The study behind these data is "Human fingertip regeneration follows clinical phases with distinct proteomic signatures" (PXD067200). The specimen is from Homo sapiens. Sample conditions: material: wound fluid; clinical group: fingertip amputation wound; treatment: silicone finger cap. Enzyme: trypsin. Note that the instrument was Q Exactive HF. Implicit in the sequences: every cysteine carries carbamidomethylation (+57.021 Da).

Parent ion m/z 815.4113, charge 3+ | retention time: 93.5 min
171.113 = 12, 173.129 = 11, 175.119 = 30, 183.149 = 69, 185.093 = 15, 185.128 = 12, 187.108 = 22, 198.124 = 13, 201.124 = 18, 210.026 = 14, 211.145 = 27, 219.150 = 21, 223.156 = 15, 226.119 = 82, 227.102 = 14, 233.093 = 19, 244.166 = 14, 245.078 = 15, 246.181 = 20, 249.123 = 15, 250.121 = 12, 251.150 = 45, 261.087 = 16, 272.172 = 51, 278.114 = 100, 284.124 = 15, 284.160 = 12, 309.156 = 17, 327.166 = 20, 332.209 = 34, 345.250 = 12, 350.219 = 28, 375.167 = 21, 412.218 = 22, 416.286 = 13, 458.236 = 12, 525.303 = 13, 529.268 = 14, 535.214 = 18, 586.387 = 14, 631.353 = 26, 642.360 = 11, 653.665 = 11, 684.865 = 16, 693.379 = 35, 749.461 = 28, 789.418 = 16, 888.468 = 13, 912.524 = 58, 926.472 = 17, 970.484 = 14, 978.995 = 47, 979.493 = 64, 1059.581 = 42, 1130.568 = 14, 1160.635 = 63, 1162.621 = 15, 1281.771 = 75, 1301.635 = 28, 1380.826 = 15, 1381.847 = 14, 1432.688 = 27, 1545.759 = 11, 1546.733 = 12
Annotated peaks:
175.119 y1 +R
272.172 y2 +P
458.236 y4 +GE
529.268 y5 +A
642.360 y6 +L
789.418 y7 +F
926.472 y8 +H
1130.568 y10 +GF
1301.635 y12 +GN
1432.688 y13 +M
1545.759 y14 +L
978.995 y18++
278.114 b2 +YN
375.167 b3 +P
970.484 y18-NH3++
261.087 b2-NH3
250.121 a2
284.124 int(GEP)
284.160 int(PSV)
412.218 int(PSVQ)
525.303 int(PSVQL)
979.493 y18++ 13C
Putative IDs:
1. YNPIPSVQLMGNGFHFLAGEPR	99%
Modified residues: none
Elemental formula: C112H166N30O30S
Calculated monoisotopic mass: 2443.2107 Da
Mass error: +0.6 ppm
Bonds covered: 14 of 21
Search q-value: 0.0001
Observed mass: 2443.212 Da
Residues the ladder does not order: Y1-N2, P5-Q8, G11-N12, G13-F14, G19-E20
Looks chimeric with: EDPQTFYYAVAVVK/2 at m/z 815.41, with b2 245.078, y2 246.181, y3 345.250, y4 416.286, y7 749.461, y8 912.524, y9 1059.581, y10 1160.635